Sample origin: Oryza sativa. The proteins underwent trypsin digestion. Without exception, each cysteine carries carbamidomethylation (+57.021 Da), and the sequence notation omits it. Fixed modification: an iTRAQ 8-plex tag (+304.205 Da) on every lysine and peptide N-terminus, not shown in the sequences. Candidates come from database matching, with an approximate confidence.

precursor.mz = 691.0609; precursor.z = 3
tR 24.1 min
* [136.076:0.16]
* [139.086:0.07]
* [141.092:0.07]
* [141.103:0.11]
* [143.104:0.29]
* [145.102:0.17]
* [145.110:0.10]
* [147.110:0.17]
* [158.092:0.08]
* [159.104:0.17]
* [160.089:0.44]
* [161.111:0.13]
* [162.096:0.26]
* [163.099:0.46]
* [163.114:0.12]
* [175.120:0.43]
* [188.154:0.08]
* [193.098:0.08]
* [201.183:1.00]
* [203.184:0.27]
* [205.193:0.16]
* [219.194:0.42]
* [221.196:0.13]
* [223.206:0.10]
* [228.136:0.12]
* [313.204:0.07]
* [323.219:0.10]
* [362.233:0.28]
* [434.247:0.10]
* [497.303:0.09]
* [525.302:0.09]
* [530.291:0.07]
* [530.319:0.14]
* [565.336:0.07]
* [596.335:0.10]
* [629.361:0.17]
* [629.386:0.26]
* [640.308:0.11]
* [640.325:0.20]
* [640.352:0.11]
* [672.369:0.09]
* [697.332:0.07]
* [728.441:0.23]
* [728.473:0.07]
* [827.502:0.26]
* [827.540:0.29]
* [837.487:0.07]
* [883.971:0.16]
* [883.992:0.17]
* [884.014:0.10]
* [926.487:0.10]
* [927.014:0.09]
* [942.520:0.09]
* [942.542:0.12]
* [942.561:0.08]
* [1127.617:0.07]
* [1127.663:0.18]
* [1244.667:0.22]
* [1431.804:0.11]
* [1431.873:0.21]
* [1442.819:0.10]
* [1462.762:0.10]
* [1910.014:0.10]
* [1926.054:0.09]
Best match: GYDGKDVVVQNLR
Probability: 99%
Modifications: only the fixed ones
Monoisotopic mass: 2070.1683 Da
Error: -3.6 ppm
Cleavages seen: 8 of 12
Measured neutral mass: 2070.161 Da
Order not fixed by the main ion series: G4-K5, V9-L12
Peak identities:
y1	175.120
y5	629.361
y6	728.441
y7	827.502
y8	942.542
y10	1431.873
b1	362.233
b2	525.302
b3	640.325
b5^2	565.336
b6	1244.667
b7^2	672.369
b8	1442.819
y1-17	158.092
b11-17^2	883.971
a2	497.303
immonium Y	136.076